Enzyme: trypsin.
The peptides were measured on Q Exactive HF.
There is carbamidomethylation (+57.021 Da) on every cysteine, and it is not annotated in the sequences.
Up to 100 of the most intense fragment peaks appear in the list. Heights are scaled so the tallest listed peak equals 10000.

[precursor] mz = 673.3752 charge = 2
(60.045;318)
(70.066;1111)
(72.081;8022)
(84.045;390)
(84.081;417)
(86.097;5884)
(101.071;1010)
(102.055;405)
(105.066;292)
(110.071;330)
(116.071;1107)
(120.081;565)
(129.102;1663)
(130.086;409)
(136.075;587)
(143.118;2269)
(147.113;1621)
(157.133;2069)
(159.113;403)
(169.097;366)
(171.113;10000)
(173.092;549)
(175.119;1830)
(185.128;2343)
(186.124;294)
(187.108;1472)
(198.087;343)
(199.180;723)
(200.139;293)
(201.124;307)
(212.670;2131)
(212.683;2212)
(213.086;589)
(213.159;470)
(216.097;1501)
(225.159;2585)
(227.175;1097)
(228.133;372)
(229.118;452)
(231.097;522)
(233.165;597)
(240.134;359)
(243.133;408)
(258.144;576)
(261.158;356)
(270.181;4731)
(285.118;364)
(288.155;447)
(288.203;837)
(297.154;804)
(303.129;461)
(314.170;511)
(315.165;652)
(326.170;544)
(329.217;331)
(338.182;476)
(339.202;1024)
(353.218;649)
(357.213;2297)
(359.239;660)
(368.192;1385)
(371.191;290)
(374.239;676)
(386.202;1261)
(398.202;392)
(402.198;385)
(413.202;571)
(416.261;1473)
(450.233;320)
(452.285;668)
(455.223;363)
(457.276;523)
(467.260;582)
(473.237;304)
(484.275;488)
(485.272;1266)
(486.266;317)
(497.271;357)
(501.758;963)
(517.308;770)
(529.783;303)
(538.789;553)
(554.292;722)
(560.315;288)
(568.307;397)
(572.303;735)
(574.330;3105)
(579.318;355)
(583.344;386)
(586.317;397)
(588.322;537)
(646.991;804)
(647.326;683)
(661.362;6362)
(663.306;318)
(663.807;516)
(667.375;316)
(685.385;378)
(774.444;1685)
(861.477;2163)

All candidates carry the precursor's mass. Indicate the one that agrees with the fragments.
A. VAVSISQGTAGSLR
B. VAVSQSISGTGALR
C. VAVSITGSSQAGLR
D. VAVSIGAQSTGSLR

Candidate B, VAVSQSISGTGALR.

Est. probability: 99%
Fragment ions:
175.119 → y1
288.203 → y2
359.239 → y3
416.261 → y4
517.308 → y5
574.330 → y6
661.362 → y7
774.444 → y8
861.477 → y9
538.789 → y11^2
588.322 → y12^2
171.113 → b2
270.181 → b3
357.213 → b4
485.272 → b5
572.303 → b6
685.385 → b7
486.266 → y10-18^2
529.783 → y11-18^2
579.318 → y12-18^2
339.202 → b4-18
467.260 → b5-18
554.292 → b6-18
667.375 → b7-18
143.118 → a2
329.217 → a4
457.276 → a5
157.133 → internal-AL-28
159.113 → internal-VS-28
169.097 → internal-VS-18
185.128 → internal-AL
187.108 → internal-VS
198.087 → internal-SQ-18
201.124 → internal-SI
216.097 → internal-SQ
240.134 → internal-AVS-18
258.144 → internal-AVS
285.118 → internal-SQS-18
288.155 → internal-SIS
297.154 → internal-VSQ-18
303.129 → internal-SQS
315.165 → internal-VSQ
386.202 → internal-AVSQ
402.198 → internal-VSQS
60.045 → immonium S
72.081 → immonium V
84.045 → immonium Q-17
86.097 → immonium L/I
101.071 → immonium Q